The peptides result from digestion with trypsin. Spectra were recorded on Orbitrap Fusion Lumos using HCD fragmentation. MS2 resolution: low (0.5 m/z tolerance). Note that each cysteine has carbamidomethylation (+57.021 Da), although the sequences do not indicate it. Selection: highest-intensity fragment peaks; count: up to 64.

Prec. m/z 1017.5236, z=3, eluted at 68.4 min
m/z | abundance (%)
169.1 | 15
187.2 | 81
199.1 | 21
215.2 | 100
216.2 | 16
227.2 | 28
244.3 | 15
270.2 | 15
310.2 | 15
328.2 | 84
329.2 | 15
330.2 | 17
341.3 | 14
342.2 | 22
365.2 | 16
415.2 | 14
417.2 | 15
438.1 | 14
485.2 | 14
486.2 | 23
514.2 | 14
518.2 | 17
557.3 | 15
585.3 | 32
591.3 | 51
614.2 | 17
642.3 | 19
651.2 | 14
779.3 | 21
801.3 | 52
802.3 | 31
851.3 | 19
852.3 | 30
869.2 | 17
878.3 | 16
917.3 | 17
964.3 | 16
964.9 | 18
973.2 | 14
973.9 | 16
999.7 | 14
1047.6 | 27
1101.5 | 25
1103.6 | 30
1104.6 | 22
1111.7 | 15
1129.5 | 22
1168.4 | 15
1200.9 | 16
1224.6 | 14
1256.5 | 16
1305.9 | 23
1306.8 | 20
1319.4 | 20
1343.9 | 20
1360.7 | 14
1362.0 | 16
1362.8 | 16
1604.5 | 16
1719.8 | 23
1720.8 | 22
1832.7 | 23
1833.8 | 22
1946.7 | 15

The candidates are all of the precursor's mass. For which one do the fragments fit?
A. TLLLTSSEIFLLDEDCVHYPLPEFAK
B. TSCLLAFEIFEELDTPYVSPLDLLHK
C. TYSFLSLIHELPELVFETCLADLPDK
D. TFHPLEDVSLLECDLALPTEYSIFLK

Select A (TLLLTSSEIFLLDEDCVHYPLPEFAK). Totals of matched b and y ions: 19 for A, 2 for B, 1 for C and 0 for D.

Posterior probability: 90%
Peak assignments: 365.2: y3 | 591.3: y5 | 801.3: y7 | 1101.5: y9 | 1360.7: y11 | 1604.5: y13 | 1719.8: y14 | 1832.7: y15 | 973.9: y16^2 | 1103.6: y18^2 | 1168.4: y19^2 | 1305.9: y22^2 | 1362.0: y23^2 | 215.2: b2 | 328.2: b3 | 1343.9: b23^2 | 310.2: b3-H2O | 187.2: a2 | 514.2: a5 | 779.3: y19^3 or b14-H2O^2 | 917.3: y15^2 or b16-H2O^2 | 964.3: y8 or y16-H2O^2 | 802.3: y7 isotope | 1720.8: y14 isotope | 1833.8: y15 isotope